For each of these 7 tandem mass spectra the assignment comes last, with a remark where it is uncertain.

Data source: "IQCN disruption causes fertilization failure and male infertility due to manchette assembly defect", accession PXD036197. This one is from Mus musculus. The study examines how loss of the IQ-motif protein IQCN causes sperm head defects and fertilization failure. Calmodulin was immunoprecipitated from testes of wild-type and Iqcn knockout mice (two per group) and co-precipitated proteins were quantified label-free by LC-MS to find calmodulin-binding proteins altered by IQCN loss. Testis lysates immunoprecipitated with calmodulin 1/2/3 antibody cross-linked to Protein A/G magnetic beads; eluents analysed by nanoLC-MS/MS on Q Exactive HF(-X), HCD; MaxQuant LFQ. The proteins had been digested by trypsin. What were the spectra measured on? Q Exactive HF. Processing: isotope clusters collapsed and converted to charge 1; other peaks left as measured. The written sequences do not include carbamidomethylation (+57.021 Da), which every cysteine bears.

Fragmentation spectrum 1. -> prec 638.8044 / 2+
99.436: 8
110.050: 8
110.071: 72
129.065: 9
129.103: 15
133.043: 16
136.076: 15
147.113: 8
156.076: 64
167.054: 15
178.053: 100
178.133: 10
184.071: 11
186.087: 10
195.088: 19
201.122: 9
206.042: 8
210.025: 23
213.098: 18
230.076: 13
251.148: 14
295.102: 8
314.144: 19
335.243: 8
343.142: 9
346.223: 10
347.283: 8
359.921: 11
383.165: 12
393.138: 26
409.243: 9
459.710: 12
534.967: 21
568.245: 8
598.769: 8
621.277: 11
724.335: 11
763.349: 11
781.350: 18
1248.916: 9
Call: LSTGHGPAQNTGH 99%
Molecular formula: C52H81N19O19
Calculated mass: 1275.5956 Da
Error: -1.1 ppm
Peptide ends: one end was not made by the enzyme
Fragment matches:
  110.07 H immonium
  156.08 y(1)
  314.14 y(3)
  195.09 y(2)-H2O
  781.35 y(8)
  213.10 y(2)
  459.71 y(9)^2
  383.17 int STGH
  724.34 y(7)
  763.35 y(8)-H2O
  201.12 b(2)

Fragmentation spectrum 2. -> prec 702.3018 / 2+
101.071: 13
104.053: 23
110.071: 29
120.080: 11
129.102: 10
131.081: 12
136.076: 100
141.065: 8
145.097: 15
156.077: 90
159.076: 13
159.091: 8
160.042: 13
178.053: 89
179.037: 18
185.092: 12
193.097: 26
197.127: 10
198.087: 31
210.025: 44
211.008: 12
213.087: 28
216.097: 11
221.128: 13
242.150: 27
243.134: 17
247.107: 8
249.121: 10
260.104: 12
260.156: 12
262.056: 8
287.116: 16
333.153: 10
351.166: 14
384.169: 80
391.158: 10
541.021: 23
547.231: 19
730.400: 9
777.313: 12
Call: ASGYTFTEYPMH 99%
Molecular formula: C64H86N14O20S
Calculated mass: 1402.5864 Da
Error: +1.9 ppm
Peptide ends: one end was not made by the enzyme
Fragment matches:
  136.08 Y immonium
  156.08 y(1)
  384.17 y(3)
  198.09 b(3)-H2O
  110.07 H immonium
  104.05 M immonium
  547.23 y(4)
  287.12 y(2)
  159.08 b(2)
  221.13 int TF-CO
  777.31 y(6)
  131.08 a(2)
  120.08 F immonium
  216.10 b(3)
  249.12 int TF
  141.07 b(2)-H2O

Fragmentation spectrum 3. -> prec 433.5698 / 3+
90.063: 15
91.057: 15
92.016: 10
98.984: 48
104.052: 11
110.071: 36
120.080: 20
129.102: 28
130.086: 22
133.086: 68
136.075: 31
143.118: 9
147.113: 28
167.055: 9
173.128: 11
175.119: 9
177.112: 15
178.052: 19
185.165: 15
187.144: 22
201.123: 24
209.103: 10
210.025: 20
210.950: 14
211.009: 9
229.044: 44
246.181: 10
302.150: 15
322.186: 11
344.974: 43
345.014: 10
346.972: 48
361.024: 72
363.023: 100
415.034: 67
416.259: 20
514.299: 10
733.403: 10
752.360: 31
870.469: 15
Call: IDLSHASDTLVK 80%
Fragment matches:
  110.07 H immonium
  129.10 y(1)-H2O
  147.11 y(1)
  201.12 a(2)
  130.09 y(1)-NH3
  870.47 y(8)
  246.18 y(2)
  733.40 y(7)

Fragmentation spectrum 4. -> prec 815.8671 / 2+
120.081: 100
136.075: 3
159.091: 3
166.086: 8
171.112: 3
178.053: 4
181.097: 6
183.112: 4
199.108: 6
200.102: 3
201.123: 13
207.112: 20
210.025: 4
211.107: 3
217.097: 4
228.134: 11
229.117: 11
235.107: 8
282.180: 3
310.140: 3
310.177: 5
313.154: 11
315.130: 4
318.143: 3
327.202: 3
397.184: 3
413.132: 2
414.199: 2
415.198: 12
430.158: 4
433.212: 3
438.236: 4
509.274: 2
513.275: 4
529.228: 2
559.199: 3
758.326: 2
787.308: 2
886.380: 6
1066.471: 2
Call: EVVQADDEPTFSFF 90%
Molecular formula: C75H103N15O26
Calculated mass: 1629.7199 Da
Error: -0.1 ppm
Peptide ends: one end was not made by the enzyme
Fragment matches:
  120.08 F immonium
  207.11 int FS-CO
  201.12 a(2)
  313.15 y(2)
  228.13 int VQ
  229.12 b(2)
  166.09 y(1)
  235.11 int FS
  181.10 int PT-H2O
  886.38 b(8)
  199.11 int PT
  310.18 b(3)-H2O
  438.24 b(4)-H2O
  315.13 int QAD
  217.10 int FS-H2O
  430.16 int QADD
  211.11 b(2)-H2O
  171.11 int PT-CO
  433.21 int PTFS
  327.20 int VVQ
  200.10 int QA
  414.20 int VQAD
  1066.47 b(10)-H2O
  509.27 b(5)-H2O

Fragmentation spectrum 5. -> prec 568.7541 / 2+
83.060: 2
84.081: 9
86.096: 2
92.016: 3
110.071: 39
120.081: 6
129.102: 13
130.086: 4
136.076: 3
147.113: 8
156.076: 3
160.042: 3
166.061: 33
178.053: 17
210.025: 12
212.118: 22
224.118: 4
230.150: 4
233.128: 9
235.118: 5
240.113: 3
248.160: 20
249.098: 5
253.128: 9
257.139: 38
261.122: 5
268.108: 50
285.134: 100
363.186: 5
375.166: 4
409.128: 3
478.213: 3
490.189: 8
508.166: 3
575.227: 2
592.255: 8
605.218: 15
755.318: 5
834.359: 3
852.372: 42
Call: FHPYNDDTK 99%
Molecular formula: C51H69N13O17
Calculated mass: 1135.4934 Da
Error: +0.2 ppm
Peptide ends: one end was not made by the enzyme
Fragment matches:
  285.13 b(2)
  852.37 y(7)
  110.07 H immonium
  257.14 a(2)
  248.16 y(2)
  605.22 int PYNDD
  129.10 y(1)-H2O
  233.13 int PY-CO
  84.08 K-NH3 immonium
  592.26 y(5)
  147.11 y(1)
  490.19 int PYND
  120.08 F immonium
  261.12 int PY
  235.12 int HP
  363.19 y(3)
  755.32 y(6)
  130.09 y(1)-NH3
  375.17 int PYN
  230.15 y(2)-H2O
  508.17 int YNDD
  478.21 y(4)
  136.08 Y immonium
  834.36 y(7)-H2O
  575.23 y(5)-NH3

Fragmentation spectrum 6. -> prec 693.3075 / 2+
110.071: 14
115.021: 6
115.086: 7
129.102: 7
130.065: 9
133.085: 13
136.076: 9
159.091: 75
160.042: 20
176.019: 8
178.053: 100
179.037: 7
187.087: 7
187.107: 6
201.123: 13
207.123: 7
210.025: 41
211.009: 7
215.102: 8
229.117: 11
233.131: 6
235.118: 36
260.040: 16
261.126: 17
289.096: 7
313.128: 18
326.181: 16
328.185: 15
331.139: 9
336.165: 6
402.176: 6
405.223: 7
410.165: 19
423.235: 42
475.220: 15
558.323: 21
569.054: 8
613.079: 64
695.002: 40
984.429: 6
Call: GSWACCQLPHAV 80%
Fragment matches:
  159.09 W immonium
  423.24 y(4)
  313.13 b(3)-H2O
  326.18 y(3)
  110.07 H immonium
  331.14 b(3)
  405.22 y(4)-H2O
  984.43 y(8)
  402.18 b(4)

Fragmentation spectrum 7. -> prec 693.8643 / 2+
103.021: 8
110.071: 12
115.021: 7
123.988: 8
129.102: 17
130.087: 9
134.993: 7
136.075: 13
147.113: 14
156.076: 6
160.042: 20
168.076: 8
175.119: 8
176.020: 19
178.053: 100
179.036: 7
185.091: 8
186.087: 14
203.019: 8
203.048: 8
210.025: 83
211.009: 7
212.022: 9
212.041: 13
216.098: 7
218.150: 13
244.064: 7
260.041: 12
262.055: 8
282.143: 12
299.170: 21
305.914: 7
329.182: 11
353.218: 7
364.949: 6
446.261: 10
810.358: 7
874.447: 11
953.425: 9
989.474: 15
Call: QGLVDGGSNIVEAK 99%
Molecular formula: C58H99N17O22
Calculated mass: 1385.7151 Da
Error: -0.7 ppm
Peptide ends: one end was not made by the enzyme
Fragment matches:
  299.17 b(3)
  129.10 y(1)-H2O
  989.47 y(10)
  186.09 b(2)
  147.11 y(1)
  218.15 y(2)
  282.14 b(3)-NH3
  329.18 y(3)-H2O
  446.26 y(4)
  130.09 y(1)-NH3
  168.08 b(2)-H2O